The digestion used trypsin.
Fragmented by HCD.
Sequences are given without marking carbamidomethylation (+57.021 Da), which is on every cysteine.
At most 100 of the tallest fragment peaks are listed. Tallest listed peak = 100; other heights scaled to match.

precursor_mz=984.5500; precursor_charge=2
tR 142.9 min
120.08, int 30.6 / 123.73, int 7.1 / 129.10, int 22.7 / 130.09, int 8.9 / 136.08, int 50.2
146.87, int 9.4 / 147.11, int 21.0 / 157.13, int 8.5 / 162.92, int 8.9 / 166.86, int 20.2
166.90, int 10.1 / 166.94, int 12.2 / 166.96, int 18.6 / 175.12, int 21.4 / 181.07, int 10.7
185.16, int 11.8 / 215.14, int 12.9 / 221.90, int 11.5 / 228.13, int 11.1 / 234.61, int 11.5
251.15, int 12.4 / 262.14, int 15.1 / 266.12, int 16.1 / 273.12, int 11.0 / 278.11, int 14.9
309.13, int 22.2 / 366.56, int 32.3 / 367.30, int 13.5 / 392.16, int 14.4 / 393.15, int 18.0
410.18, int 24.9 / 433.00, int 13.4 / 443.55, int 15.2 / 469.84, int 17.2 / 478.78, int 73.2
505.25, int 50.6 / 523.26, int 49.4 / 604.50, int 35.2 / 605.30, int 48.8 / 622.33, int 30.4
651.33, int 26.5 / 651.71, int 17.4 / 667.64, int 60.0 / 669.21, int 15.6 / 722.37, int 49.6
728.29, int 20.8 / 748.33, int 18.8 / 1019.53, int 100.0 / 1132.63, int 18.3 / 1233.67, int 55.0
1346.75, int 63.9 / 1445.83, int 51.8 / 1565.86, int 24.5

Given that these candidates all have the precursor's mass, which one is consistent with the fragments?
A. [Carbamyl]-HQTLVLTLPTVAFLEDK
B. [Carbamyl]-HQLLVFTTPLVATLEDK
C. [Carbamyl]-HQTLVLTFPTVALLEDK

Pick A, [Carbamyl]-HQTLVLTLPTVAFLEDK. Tally of matched b and y ions: 14 for A, 5 for B and 11 for C.

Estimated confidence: 0.99
Interpreted peaks:
mz,ion
147.11,y1
262.14,y2
651.33,y5
722.37,y6
1019.53,y9
1132.63,y10
1233.67,y11
1346.75,y12
1445.83,y13
181.07,b1
309.13,b2
410.18,b3
523.26,b4
622.33,b5
129.10,y1-H2O
130.09,y1-NH3
392.16,b3-H2O
393.15,b3-NH3
505.25,b4-H2O
605.30,b5-NH3
215.14,internal TL
120.08,F immonium